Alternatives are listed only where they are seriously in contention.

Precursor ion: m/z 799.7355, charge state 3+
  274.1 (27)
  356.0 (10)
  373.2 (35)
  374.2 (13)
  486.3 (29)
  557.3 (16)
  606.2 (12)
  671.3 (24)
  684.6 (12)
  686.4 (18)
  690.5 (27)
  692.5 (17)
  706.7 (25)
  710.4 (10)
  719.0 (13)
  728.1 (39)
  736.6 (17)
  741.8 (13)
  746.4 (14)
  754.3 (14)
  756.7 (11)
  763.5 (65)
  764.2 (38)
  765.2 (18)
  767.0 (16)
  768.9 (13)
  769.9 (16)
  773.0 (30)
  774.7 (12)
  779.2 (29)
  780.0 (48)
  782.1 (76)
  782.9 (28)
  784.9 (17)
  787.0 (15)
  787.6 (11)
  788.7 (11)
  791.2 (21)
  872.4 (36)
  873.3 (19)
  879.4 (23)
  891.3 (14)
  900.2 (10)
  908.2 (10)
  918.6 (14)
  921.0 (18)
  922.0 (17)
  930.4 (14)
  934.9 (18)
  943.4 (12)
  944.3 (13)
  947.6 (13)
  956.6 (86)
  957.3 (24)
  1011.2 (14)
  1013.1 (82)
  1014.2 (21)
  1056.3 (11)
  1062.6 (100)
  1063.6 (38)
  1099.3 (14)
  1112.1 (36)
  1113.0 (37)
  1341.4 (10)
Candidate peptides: {"TYGDTVQANYLDLAADEALVVR": "near certain, 99%"}
Elemental formula: C105H165N27O37 | Calculated mass: 2396.1860 Da | Precursor error: -0.5 ppm | Intensity explained: 45% | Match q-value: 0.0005
Peaks accounted for: 1062.6 -> b20++ | 956.6 -> b18++ | 1013.1 -> b19++ | 763.5 -> b14++ | 728.1 -> b13++ | 872.4 -> y8+ | 1112.1 -> b21++ | 373.2 -> y3+ | 486.3 -> y4+ | 274.1 -> y2+ | 671.3 -> b12++ | 873.3 -> y8+ isotope | 686.4 -> y6+ | 921.0 -> b17++ | 557.3 -> y5+ | 754.3 -> b14-H2O++ | 930.4 -> y17++ | 374.2 -> y3+ isotope | 719.0 -> b13-H2O++ | 943.4 -> y9+ | 1341.4 -> b12+

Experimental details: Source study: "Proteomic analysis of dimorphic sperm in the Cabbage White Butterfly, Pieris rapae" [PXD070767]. The sample was sourced from Pieris rapae rapae. Sample conditions: health: wild-caught adult male. The digesting enzyme was trypsin. Spectra were acquired by CID fragmentation; the instrument was Orbitrap Fusion Lumos. Fragments were measured at unit resolution, so match them within 0.5 m/z.